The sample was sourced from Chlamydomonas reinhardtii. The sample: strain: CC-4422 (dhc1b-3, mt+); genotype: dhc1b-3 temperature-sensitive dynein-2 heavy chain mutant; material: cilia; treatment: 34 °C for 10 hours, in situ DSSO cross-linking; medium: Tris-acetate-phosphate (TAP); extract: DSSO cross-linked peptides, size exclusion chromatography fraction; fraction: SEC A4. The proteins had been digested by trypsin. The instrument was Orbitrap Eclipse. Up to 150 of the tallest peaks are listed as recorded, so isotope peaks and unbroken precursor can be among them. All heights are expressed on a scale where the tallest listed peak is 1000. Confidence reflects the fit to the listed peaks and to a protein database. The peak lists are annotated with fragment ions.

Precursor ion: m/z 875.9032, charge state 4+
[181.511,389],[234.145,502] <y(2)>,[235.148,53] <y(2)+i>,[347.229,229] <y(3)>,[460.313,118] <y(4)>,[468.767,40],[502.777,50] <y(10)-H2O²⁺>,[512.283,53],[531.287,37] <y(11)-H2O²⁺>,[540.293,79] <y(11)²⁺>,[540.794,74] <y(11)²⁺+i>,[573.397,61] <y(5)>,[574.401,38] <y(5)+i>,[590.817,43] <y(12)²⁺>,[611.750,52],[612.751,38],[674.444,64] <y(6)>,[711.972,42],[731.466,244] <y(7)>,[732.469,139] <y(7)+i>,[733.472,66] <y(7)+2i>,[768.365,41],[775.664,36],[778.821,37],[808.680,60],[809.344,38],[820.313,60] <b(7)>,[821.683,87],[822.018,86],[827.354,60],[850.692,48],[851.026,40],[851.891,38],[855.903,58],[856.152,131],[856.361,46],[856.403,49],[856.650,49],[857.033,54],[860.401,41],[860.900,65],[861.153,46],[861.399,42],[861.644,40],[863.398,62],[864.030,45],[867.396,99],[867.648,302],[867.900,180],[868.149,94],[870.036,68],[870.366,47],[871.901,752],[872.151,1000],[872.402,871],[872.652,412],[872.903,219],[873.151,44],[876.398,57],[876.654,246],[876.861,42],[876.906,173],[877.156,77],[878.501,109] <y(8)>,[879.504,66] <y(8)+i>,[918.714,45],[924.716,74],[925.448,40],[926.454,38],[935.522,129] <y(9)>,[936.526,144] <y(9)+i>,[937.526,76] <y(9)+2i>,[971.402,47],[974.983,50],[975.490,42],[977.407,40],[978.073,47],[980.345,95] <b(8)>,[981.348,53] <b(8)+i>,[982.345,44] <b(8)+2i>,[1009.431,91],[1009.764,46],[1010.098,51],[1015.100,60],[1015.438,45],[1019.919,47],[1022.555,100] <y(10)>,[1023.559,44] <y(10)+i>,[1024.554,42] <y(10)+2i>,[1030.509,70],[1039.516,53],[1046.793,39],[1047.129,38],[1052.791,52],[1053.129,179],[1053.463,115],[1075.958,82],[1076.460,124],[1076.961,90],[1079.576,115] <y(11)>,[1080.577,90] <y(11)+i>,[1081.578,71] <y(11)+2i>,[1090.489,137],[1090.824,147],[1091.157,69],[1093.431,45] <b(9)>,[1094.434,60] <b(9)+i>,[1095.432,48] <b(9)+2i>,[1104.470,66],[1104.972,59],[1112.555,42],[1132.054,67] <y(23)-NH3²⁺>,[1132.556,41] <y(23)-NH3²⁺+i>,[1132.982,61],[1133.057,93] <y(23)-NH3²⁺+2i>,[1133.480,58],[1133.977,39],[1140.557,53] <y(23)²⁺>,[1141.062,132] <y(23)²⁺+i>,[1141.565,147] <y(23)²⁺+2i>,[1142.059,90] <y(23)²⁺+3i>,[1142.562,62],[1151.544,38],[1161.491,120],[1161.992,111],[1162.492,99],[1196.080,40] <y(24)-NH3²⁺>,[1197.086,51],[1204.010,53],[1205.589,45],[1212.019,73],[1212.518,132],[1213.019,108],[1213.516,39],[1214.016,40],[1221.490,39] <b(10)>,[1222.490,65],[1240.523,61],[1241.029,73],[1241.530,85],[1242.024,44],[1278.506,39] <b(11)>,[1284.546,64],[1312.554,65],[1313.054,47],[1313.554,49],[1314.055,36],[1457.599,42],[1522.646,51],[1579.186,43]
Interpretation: KEAESC(+57.02)DC(+57.02)LQGFQVC(+57.02)HSLGGGTGSGM(+15.99)GTLLISK
Probability correct: 0.99
PTMs: carbamidomethylation on C6, carbamidomethylation on C8, carbamidomethylation on C15 and oxidation on M26 | Molecular formula: C143H234N42O52S4 | Mass error: -0.1 ppm | Bonds covered: 16 of 32 | From protein: Tubulin beta-1/beta-2 chain (TUBB1, P04690) | Residues: 122-154 | Precursor neutral mass: 3499.584 Da